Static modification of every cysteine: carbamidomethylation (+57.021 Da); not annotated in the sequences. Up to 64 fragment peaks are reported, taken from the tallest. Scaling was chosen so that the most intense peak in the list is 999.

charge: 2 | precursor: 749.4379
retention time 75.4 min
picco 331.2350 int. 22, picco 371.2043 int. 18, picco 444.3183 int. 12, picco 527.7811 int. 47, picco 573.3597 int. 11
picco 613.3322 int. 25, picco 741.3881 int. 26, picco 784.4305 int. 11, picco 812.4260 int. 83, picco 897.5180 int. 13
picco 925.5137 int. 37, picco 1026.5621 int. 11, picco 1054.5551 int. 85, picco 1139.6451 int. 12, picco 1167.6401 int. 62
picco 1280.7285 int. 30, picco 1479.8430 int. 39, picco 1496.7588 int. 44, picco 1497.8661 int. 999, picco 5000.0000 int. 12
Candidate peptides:
* RVDIEQAIELIAK, 99%
Mods: none; Calculated mass: 1496.8562 Da; Precursor error: +3.3 ppm; Explained intensity: 94%; Backbone bonds with an ion: 8 of 12; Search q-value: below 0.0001; Neutral mass: 1496.861 Da; Residues the ladder does not order: R1-D3, I4-E5, A12-K13
Peak annotations: y3 331.2350, b3 371.2043, y4 444.3183, b9 2+ 527.7811, y5 573.3597, b5 613.3322, b6 741.3881, a7 784.4305, b7 812.4260, a8 897.5180, b8 925.5137, a9 1026.5621, b9 1054.5551, a10 1139.6451, b10 1167.6401, b11 1280.7285, p 1497.8661

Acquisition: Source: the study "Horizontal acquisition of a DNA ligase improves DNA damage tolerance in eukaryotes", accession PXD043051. The biological material was derived from Adineta vaga. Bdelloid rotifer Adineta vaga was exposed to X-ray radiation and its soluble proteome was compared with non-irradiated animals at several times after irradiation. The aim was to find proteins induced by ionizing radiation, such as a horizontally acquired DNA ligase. Sample details: material: whole animal soluble protein extract. Digest: trypsin. The mass spectrometer used for acquisition was timsTOF Pro.